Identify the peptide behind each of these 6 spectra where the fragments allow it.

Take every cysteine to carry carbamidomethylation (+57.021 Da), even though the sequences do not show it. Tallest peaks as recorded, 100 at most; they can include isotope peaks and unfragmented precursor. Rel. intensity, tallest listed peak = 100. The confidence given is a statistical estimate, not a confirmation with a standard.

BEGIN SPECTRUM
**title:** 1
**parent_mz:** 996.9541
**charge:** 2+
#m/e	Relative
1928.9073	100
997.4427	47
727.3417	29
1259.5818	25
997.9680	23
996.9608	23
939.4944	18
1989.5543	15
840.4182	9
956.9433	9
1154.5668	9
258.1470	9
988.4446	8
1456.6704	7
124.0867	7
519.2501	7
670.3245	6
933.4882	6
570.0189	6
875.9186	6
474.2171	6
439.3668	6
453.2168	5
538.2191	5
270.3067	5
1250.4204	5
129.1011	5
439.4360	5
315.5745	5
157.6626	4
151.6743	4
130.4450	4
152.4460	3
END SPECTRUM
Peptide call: YP(ox)IEHGIITNWDDM(ox)EK, probability 30%; or another sequence or form, probability 70%
Precursor neutral mass: 1991.894 Da
Identified fragments:
mz,ion
129.1011,y1-H2O
258.1470,y2-H2O
474.2171,y4-CH4SO
519.2501,b4
538.2191,y4
939.4944,b8
988.4446,p-NH3^2
996.9608,p^2
1154.5668,b10
1456.6704,y12-H2O

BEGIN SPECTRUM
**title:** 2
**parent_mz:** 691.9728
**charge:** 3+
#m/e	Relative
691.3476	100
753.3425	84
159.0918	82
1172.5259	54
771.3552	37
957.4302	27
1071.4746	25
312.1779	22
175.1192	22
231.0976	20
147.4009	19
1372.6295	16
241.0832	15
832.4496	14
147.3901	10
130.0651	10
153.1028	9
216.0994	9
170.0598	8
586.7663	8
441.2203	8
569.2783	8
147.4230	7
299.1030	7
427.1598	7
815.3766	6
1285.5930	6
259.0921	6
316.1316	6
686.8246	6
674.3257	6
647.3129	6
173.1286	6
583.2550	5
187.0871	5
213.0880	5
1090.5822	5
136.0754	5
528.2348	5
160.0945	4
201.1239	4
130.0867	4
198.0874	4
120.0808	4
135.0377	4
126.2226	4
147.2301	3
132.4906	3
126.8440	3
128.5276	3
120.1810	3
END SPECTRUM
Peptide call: EEWEQSITNWW(ox)QEHR, probability 90%
Mass error: -0.5 ppm
Precursor neutral mass: 2072.897 Da
Identified fragments:
mz,ion
159.0918,imm. W
160.0945,imm. W+i
173.1286,int. SI-CO
175.1192,y1
198.0874,int. QS-H2O
201.1239,int. SI
216.0994,int. QS
231.0976,a2
241.0832,b2-H2O
259.0921,b2
312.1779,y2
316.1316,int. EW
427.1598,b3-H2O
441.2203,y3
569.2783,y4
586.7663,y8^2
686.8246,y10^2
753.3425,y5-H2O
771.3552,y5
815.3766,y12^2
957.4302,y6
1071.4746,y7
1172.5259,y8
1285.5930,y9
1372.6295,y10

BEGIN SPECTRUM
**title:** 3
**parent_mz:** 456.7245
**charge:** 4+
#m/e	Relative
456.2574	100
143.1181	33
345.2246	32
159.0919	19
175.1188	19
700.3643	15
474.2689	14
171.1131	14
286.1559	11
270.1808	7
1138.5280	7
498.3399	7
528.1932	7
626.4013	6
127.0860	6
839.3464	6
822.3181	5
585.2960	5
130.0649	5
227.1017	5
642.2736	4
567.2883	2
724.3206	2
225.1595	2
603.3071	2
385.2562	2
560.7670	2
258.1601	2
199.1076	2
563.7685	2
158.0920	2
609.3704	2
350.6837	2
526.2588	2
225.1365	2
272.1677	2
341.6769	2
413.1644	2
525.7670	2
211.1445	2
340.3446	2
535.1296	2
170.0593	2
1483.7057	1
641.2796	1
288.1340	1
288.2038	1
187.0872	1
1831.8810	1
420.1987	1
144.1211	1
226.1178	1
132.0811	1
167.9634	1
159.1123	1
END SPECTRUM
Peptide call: GLVWETSVLDPEEGIR plus an aluminium ion in place of three protons (+23.958 Da), site not determined, probability 90%
Protein's organism: Trichoplusia ni
Precursor neutral mass: 1822.869 Da
Identified fragments:
mz,ion
143.1181,a2
144.1211,a2+i
158.0920,y1-NH3
159.0919,imm. W
171.1131,b2
175.1188,y1
199.1076,int. PE-CO
227.1017,int. PE
258.1601,int. VW-CO
270.1808,b3
286.1559,int. VW
288.2038,y2
341.6769,y6-H2O^2
345.2246,y3
350.6837,y6^2
413.1644,int. PEEG
456.2574,y4-H2O
474.2689,y4
526.2588,y9^2
560.7670,y10-H2O^2
567.2883,b5-H2O
585.2960,b5
603.3071,y5
700.3643,y6
822.3181,y7-NH3
839.3464,y7
1138.5280,y10

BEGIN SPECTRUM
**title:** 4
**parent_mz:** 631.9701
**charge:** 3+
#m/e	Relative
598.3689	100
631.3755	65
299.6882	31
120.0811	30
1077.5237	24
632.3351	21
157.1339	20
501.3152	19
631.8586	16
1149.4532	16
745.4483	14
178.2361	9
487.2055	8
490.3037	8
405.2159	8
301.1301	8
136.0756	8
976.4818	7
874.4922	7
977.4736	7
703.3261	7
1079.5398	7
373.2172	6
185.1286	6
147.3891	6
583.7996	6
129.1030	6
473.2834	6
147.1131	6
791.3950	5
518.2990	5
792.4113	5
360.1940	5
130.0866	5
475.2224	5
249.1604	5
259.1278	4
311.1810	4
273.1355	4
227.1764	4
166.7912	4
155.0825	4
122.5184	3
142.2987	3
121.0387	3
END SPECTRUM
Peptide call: YHWVAM(ox)DTEFPGVVAR, probability 90%
Mass error: +0.3 ppm
Precursor neutral mass: 1892.888 Da
Identified fragments:
mz,ion
120.0811,imm. F
136.0756,imm. Y
155.0825,int. PG
273.1355,a2
299.6882,y6^2
301.1301,b2
373.2172,y7^2
475.2224,int. TEFP
487.2055,b3
501.3152,y5
598.3689,y6
745.4483,y7
874.4922,y8
1149.4532,b9

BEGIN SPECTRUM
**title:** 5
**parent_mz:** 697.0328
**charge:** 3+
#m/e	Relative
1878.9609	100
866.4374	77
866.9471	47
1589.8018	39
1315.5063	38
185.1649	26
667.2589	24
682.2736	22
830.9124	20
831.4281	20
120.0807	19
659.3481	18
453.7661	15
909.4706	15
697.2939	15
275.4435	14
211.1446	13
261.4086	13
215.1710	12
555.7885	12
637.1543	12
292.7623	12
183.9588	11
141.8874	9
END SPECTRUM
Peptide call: LPFAAAQIGNSFRN(deam)EISPR, probability 45%; or LPFAAAQIGN(deam)SFRNEISPR, probability 35%; or another sequence or form, probability 20%
The site of the modification is ambiguous.
Precursor neutral mass: 2088.077 Da
Identified fragments, assuming the first:
mz,ion
120.0807,imm. F
211.1446,b2
830.9124,y15^2
866.4374,y16^2
909.4706,b17^2
1589.8018,y14
1878.9609,y17

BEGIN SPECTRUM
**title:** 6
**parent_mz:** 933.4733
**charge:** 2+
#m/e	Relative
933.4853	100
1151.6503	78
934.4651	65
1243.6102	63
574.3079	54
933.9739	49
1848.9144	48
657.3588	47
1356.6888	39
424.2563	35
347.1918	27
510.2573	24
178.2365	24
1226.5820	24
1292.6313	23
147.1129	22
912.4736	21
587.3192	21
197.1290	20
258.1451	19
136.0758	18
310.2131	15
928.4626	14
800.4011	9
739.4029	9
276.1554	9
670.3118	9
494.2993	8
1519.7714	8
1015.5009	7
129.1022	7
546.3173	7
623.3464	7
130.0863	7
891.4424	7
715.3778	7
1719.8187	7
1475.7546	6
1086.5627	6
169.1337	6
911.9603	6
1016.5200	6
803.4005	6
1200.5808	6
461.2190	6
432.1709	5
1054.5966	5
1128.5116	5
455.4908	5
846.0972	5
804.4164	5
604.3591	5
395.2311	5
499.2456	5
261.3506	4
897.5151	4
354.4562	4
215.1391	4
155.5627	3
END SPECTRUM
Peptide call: (carb)-RFNIPEQSVELYAEK, probability 65%; or another sequence or form, probability 35%
Precursor neutral mass: 1864.932 Da
Identified fragments:
mz,ion
129.1022,y1-H2O
130.0863,y1-NH3
136.0758,imm. Y
147.1129,y1
258.1451,y2-H2O
276.1554,y2
347.1918,y3
461.2190,b3
499.2456,b8-H2O^2
510.2573,y4
546.3173,a4
574.3079,b4
623.3464,y5
800.4011,b6
928.4626,b7
1015.5009,b8
1226.5820,b10-NH3
1243.6102,b10
1292.6313,y11
1356.6888,b11
1519.7714,b12
1719.8187,b14

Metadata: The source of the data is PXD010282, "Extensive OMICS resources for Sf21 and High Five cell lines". The study's record names Spodoptera frugiperda and Trichoplusia ni. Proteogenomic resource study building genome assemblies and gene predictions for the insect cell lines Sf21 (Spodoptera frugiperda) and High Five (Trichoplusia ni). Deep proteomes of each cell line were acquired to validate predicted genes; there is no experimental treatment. The proteins were cleaved with trypsin. Charge deconvolution was applied to those fragments whose charge was readable.